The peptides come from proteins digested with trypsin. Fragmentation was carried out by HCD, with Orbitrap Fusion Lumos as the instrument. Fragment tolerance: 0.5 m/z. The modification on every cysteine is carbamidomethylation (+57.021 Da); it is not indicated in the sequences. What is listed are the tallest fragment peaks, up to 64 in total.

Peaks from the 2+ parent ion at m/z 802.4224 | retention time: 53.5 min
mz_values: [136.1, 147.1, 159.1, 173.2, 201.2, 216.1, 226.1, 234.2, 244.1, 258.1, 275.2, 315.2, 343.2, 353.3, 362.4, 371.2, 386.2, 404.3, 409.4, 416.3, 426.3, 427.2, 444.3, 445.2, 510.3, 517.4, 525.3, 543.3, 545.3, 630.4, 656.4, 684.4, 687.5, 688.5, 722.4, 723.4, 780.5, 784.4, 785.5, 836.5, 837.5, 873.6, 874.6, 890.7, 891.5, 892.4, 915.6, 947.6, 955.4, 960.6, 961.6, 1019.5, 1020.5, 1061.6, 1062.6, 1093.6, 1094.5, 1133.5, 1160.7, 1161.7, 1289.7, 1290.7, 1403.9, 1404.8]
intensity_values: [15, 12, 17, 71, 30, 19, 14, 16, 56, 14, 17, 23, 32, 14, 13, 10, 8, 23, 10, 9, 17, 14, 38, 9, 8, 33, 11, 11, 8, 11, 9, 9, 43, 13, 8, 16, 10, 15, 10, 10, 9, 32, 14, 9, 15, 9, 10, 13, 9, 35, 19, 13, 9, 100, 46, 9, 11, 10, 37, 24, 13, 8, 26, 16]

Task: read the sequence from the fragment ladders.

The neutral mass calculated from the precursor m/z 802.4224 and charge 2+ is 1602.830 Da.

For the y series, read from the C-terminus and start from water plus a proton (19.018):
y1 147.1: +128.1 = K/Q
y 275.2: +128.1 = a mass that would fit K/Q, or A + G
y 404.3: +129.1 = E
y 517.4: +113.1 = L/I
y 630.4: +113.0 = L/I
y 687.5: +57.1 = G
y 873.6: +186.1 = W
y 960.6: +87.0 = S
y 1061.6: +101.0 = T
y 1160.7: +99.1 = V
y 1289.7: +129.0 = E
y 1403.9: +114.2 = N
Delta mass, final y ion to intact peptide (MH+): 199.9 = a mass that would fit A + E, or L/I + S, or T + V

b series (read from the N-terminus; start 1.007, a proton):
b2 201.2: +200.2 = a mass that would fit A + E, or L/I + S, or T + V
b3 315.2: +114.0 = N
b4 444.3: +129.1 = E
b5 543.3: +99.0 = V

So far the sequence reads {200.2}NEVTSWGLLE{128.1}(K/Q), with masses in place of the unread parts. I and L are not distinguished.

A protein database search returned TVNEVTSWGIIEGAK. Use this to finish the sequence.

- TV: calculated 200.116, observed 200.2
- GA: calculated 128.059, observed 128.1
The peptide's calculated mass is 1602.825 Da.

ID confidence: very strong, 99%
Annotation:
  147.1 y1
  159.1 immonium W
  173.2 a2
  201.2 b2
  275.2 y3
  315.2 b3
  404.3 y4
  416.3 a4
  426.3 b4-H2O
  444.3 b4
  445.2 b4 isotope
  517.4 y5
  525.3 b5-H2O
  543.3 b5
  630.4 y6
  687.5 y7
  688.5 y7 isotope
  873.6 y8
  874.6 y8 isotope
  960.6 y9
  961.6 y9 isotope
  1061.6 y10
  1062.6 y10 isotope
  1160.7 y11
  1161.7 y11 isotope
  1289.7 y12
  1290.7 y12 isotope
  1403.9 y13
  1404.8 y13 isotope